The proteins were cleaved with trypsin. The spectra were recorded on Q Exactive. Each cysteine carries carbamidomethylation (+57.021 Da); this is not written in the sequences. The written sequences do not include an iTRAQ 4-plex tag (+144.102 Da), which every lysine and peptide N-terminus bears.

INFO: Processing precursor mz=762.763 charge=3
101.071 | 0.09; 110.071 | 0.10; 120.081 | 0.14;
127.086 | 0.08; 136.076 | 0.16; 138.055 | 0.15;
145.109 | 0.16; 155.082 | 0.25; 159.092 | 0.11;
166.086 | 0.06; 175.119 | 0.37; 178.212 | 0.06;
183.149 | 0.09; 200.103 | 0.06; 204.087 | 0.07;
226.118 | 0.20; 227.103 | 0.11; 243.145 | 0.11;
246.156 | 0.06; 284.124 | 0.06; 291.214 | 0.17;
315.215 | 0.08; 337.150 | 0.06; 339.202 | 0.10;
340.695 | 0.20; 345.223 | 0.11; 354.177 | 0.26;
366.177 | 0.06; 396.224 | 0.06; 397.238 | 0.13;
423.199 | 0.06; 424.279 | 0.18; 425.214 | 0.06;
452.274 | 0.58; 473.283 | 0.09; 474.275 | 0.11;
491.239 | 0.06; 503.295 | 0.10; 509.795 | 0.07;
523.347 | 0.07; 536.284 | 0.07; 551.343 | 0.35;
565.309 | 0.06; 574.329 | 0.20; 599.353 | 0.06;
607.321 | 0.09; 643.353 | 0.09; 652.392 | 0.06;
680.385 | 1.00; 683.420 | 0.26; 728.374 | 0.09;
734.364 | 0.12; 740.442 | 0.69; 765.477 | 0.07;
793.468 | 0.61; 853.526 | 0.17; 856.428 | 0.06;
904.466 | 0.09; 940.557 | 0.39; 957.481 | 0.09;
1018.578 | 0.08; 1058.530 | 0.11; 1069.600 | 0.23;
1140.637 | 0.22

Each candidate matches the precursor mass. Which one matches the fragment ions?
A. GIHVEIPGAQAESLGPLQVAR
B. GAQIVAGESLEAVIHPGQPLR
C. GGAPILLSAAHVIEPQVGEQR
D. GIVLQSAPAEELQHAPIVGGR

Answer: A

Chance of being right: 0.99
Labelled peaks: Q immonium (101.071); H immonium (110.071); internal PG-CO (127.086); cleaved tag (145.109); internal PG (155.082); y1 (175.119); internal AQ (200.103); internal PGA (226.118); y2 (246.156); b2 (315.215); internal PLQ (339.202); b5++ (340.695); y3 (345.223); internal PGAQ (354.177); internal HVE (366.177); internal GPLQ (396.224); b6++ (397.238); a3 (424.279); internal PGAQA (425.214); b3 (452.274); y4 (473.283); b8++ (474.275); b9++ (509.795); a4 (523.347); b4 (551.343); b10-NH3++ (565.309); a5 (652.392); b5 (680.385); y6 (683.420); y7 (740.442); a6 (765.477); b6 (793.468); y8 (853.526); y9 (940.557); b9 (1018.578); y10 (1069.600); y11 (1140.637)